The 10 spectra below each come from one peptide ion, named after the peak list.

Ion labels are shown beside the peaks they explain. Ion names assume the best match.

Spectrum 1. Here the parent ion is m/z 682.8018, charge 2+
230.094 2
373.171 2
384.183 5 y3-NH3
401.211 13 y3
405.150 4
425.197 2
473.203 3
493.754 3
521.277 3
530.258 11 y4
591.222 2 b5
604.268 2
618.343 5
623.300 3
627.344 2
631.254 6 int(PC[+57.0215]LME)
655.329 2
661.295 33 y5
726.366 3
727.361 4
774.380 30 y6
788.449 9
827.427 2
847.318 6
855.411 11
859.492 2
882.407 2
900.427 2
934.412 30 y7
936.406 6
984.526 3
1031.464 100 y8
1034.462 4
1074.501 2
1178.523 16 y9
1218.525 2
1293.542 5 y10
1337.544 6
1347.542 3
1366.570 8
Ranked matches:
* ADFPC[+57.0215]LMEPER [0.99]

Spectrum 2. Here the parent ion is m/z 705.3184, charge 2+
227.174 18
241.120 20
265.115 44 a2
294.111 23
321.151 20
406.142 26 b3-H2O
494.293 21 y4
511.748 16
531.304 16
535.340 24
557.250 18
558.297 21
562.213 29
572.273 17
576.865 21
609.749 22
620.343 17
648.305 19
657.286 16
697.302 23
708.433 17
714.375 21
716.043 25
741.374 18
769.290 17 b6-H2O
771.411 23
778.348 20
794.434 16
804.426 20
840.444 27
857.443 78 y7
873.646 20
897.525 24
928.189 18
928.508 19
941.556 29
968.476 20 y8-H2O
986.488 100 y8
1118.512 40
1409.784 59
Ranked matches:
* EYMESFESIFK [0.90]

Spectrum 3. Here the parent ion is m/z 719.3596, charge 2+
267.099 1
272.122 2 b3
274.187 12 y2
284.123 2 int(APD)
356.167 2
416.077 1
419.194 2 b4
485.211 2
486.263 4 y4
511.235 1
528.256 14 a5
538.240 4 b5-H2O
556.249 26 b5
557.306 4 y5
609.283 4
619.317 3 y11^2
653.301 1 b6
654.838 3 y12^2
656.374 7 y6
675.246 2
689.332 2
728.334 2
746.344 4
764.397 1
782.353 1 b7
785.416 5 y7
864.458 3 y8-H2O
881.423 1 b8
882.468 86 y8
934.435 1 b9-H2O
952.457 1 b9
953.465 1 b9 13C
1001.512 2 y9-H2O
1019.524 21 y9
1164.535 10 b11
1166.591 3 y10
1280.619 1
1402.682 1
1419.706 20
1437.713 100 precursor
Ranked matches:
* EAAFHPEVAPDVR [0.99]

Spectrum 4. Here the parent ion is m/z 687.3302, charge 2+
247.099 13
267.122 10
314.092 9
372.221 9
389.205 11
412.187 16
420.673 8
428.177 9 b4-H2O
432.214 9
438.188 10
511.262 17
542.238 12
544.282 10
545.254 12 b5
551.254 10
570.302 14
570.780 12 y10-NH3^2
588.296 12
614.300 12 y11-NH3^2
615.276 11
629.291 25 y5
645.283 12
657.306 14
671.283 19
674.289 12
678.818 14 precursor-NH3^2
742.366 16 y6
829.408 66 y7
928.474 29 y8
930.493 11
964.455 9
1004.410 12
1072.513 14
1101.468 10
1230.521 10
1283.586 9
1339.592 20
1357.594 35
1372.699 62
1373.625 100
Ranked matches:
* ESTQVSLEDTHK [0.90]

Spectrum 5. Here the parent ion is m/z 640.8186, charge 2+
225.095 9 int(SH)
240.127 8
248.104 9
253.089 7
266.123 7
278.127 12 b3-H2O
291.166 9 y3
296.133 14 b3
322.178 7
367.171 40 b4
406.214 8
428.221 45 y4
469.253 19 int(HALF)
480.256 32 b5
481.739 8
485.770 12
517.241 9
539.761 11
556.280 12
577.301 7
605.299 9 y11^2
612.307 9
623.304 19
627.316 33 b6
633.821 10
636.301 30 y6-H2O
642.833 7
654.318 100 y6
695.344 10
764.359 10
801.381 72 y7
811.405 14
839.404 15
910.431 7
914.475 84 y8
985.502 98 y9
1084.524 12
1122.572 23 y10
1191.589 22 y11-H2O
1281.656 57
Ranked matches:
* ASHALFPEHSGK [0.99]

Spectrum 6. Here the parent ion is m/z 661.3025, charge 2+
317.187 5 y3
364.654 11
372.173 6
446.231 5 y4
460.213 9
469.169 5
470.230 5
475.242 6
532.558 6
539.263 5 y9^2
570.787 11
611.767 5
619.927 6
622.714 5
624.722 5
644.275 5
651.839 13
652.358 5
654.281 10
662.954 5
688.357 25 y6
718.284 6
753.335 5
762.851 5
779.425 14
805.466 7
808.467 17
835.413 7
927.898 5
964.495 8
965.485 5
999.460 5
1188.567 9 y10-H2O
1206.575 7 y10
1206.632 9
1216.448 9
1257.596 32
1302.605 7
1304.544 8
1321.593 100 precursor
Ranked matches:
* DEM[+15.9949]NKEIEAAR [0.90]

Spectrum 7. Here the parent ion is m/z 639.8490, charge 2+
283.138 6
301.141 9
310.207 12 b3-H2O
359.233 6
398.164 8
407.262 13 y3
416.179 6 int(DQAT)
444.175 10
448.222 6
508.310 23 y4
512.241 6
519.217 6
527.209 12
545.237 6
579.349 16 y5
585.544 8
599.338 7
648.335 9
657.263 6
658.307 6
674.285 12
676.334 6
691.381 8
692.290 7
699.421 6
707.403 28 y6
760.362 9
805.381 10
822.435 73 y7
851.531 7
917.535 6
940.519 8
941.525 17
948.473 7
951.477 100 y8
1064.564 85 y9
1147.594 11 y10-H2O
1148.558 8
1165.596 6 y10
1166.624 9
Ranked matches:
* LTLEDQATFIK [0.99]

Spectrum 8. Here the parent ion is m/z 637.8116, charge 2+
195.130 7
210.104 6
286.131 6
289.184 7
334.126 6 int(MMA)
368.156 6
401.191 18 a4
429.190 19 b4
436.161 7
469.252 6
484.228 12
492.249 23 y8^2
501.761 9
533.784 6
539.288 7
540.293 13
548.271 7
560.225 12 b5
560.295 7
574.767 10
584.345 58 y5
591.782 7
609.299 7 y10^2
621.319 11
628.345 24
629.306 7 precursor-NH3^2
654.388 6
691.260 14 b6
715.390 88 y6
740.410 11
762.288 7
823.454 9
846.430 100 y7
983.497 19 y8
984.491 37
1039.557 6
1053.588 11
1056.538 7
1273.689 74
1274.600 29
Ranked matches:
* GYAHMMAIQPR [0.99]

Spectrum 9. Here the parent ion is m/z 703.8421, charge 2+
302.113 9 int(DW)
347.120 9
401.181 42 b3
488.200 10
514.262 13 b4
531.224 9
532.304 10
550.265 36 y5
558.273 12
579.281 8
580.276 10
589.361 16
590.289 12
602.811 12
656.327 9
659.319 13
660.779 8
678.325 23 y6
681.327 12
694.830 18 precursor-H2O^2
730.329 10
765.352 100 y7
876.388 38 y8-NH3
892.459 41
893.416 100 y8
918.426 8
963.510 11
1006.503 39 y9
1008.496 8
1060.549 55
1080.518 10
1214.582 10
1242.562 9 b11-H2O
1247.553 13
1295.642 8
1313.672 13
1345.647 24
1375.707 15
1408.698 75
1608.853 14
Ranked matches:
* VDWLQSQSGVC[+57.0215]K [0.90]

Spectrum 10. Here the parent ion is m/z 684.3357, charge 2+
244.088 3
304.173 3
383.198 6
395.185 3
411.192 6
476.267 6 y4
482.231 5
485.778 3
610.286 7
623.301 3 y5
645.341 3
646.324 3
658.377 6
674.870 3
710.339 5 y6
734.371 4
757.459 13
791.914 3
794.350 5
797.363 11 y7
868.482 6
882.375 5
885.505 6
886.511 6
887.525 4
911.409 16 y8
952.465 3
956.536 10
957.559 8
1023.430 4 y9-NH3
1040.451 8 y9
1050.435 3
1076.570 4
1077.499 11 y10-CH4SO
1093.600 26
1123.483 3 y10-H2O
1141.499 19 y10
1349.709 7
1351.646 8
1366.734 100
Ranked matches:
* LLTENSSM[+15.9949]DTLK [0.99]

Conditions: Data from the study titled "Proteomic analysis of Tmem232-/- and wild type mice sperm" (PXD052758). The sample was prepared from Mus musculus. Sperm lysed in 8 M urea with protease inhibitors, sonicated, BCA-quantified, trypsin-digested, TMT-labelled; UPLC coupled to timsTOF Pro; MaxQuant search against UniProt mouse. The proteins were cleaved with trypsin. The data come from timsTOF Pro. Processing: isotope clusters collapsed and converted to charge 1; other peaks left as measured.